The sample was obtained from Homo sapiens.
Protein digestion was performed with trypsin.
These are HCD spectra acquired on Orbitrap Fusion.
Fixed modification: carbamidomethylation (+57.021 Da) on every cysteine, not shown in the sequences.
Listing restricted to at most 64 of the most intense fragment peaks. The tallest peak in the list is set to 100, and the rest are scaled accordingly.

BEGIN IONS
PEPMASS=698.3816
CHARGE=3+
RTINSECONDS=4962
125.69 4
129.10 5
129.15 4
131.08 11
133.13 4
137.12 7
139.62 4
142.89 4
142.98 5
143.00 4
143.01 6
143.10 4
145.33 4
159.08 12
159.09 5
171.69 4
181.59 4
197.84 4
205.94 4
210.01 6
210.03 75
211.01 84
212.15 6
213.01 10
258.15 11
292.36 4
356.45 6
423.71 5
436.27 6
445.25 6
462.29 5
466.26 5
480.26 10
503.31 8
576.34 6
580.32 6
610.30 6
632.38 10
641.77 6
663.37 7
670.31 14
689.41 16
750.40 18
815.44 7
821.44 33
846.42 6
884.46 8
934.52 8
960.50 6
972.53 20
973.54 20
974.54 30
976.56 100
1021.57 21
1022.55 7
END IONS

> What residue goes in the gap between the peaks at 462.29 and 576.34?
The peaks are 114.05 apart, matching asparagine (N) with residue mass 114.04.

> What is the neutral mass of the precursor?
It comes to 2092.123 Da, via (m/z − 1.00728) × 3.

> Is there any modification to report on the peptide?
Yes, specifically a heavy SILAC label on K6 and a heavy SILAC label on K20.

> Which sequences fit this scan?
SAVADK(+8.01)HELLSLASSNHLGK(+8.01)
Confidence in the match: 99%

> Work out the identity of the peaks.
a2 at 131.08, y1-18 at 137.12, b2 at 159.08, y2 at 212.15, b3 at 258.15, b8^2+ at 423.71, y4 at 462.29, b9^2+ at 480.26, y5 at 576.34, b6 at 580.32, y6 at 663.37, y7 at 750.40, y8 at 821.44, b8 at 846.42, y9 at 934.52, y10 at 1021.57

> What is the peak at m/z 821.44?
The peak at m/z 821.44 is y8: the last 8 residues (ASSNHLGK), charge 1+.

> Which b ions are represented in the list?
b2, b3, b6, b8 and b9.

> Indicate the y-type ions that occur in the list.
y2, y4, y5, y6, y7, y8, y9 and y10.

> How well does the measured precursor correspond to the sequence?
We calculate m/z 698.3822, so the error is -0.9 ppm.